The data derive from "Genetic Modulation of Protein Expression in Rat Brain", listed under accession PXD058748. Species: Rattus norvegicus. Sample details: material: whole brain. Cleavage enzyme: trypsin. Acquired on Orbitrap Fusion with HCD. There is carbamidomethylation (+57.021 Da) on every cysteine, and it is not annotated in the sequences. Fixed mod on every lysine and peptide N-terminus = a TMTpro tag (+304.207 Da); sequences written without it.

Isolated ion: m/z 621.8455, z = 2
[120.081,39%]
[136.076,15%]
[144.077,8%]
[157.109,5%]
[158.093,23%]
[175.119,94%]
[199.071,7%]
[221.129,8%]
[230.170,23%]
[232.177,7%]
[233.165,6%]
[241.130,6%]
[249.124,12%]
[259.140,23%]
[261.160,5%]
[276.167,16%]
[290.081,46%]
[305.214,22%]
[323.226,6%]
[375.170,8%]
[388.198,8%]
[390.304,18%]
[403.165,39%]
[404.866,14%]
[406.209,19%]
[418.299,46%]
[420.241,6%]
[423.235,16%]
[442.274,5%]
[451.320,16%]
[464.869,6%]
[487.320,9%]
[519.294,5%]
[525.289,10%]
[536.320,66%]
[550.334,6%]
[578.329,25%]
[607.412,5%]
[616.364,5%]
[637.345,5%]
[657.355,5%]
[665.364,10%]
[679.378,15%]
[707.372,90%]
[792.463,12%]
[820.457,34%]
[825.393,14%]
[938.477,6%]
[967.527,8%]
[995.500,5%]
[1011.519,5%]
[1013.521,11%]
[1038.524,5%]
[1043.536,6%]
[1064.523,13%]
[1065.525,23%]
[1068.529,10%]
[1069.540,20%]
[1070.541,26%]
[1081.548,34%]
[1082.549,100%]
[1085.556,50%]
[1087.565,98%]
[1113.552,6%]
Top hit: LCEIFTR (0.99)
Elemental formula: C49[13C]7H92N12[15N]2O15S | Mass error: +0.1 ppm | Bond coverage: 6 of 6 | Neutral mass: 1241.676 Da | Residues the ladder does not order: none
Ions assigned:
| m/z | ion |
|---|---|
| 175.12 | y1+ |
| 276.17 | y2+ |
| 423.24 | y3+ |
| 536.32 | y4+ |
| 665.36 | y5+ |
| 825.39 | y6+ |
| 418.30 | b1+ |
| 578.33 | b2+ |
| 707.37 | b3+ |
| 820.46 | b4+ |
| 967.53 | b5+ |
| 157.11 | y1-H2O+ |
| 158.09 | y1-NH3+ |
| 259.14 | y2-NH3+ |
| 406.21 | y3-NH3+ |
| 519.29 | y4-NH3+ |
| 390.30 | a1+ |
| 550.33 | a2+ |
| 679.38 | a3+ |
| 792.46 | a4+ |
| 221.13 | int(FT-CO) |
| 233.17 | int(IF-CO) |
| 249.12 | int(FT) |
| 261.16 | int(IF) |
| 290.08 | int(CE) |
| 403.17 | int(CEI) |
| 120.08 | imm. F |
| 305.21 | whole tag |